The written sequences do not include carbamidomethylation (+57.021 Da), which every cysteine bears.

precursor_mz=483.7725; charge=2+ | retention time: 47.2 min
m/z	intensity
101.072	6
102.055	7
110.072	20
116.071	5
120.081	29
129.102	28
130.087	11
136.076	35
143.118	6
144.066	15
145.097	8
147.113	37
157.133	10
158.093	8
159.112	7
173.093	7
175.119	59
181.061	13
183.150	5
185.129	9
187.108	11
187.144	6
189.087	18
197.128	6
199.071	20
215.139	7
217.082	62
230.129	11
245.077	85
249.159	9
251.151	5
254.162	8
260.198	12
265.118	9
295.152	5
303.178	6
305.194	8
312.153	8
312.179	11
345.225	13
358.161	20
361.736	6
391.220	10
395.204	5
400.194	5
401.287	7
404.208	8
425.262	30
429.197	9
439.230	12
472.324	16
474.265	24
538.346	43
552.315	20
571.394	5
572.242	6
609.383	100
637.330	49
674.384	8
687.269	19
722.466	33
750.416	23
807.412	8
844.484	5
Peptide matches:
1. DEIALLHR (almost certain)
Modified residues: none
Molecular formula: C42H71N13O13
Monoisotopic mass: 965.5294 Da
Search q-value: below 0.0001
Protein: Calcium homeostasis modulator protein 4 (CALHM4, Q5JW98)
Position in protein: 175-182
Measured neutral mass: 965.530 Da
Labelled peaks: imm(E) 102.06, imm(H) 110.07, int IA-CO 157.13, y1-NH3 158.09, y1 175.12, int IA 185.13, a2 217.08, b2 245.08, int LH 251.15, y2-NH3 295.15, y5²⁺ 305.19, y2 312.18, b3 358.16, y6²⁺ 361.74, y3 425.26, b4 429.20, y4 538.35, y5 609.38, y6 722.47

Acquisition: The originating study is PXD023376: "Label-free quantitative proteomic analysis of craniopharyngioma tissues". Organism of origin: Homo sapiens. Proteins were subjected to digestion with trypsin. Fragmentation by HCD; spectra measured on Q Exactive Plus.